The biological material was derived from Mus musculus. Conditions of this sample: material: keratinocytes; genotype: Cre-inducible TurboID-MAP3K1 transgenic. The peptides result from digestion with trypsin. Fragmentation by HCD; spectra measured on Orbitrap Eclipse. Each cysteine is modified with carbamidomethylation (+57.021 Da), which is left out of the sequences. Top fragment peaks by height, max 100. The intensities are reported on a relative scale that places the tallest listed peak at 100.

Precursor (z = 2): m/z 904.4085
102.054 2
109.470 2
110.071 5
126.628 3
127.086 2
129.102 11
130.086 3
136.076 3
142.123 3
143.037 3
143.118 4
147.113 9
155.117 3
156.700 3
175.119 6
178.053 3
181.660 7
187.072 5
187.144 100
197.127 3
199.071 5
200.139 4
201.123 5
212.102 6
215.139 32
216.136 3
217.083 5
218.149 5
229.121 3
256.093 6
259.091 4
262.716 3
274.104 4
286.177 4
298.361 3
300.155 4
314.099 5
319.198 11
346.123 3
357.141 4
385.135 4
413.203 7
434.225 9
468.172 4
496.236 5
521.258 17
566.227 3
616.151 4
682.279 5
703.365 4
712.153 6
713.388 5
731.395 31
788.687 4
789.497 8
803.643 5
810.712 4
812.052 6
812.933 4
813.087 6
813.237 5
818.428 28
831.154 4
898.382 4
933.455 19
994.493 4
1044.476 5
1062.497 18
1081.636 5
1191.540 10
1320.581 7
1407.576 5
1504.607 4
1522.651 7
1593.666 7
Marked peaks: y1+ (147.113), y2+ (218.149), y3+ (319.198), y4+ (434.225), y5+ (521.258), y7+ (731.395), y8+ (818.428), y9+ (933.455), y10+ (1062.497), y11+ (1191.540), y12+ (1320.581), y14+ (1522.651), y15+ (1593.666), b2+ (215.139), b3+ (286.177), y1-H2O+ (129.102), y1-NH3+ (130.086), y2-H2O+ (200.139), y2-NH3+ (201.123), y7-H2O+ (713.388), b2-H2O+ (197.127), a2+ (187.144), int. AD (187.072), int. SE-H2O (199.071), int. SE (217.083), int. ADS-H2O (256.093), int. EE (259.091), int. ADS (274.104), int. IAD (300.155), int. SEE (346.123), int. DSPL (413.203), imm. E (102.054)
Likeliest peptide: TIADSEEEDSPLSDTAK
Match probability: 99%
Error: +1.0 ppm; Share of listed intensity explained: 68%; Bond coverage: 13 of 16; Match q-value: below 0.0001; Measured neutral mass: 1806.802 Da; Stretches of unproven order: T1-I2, D4-S5, P11-L12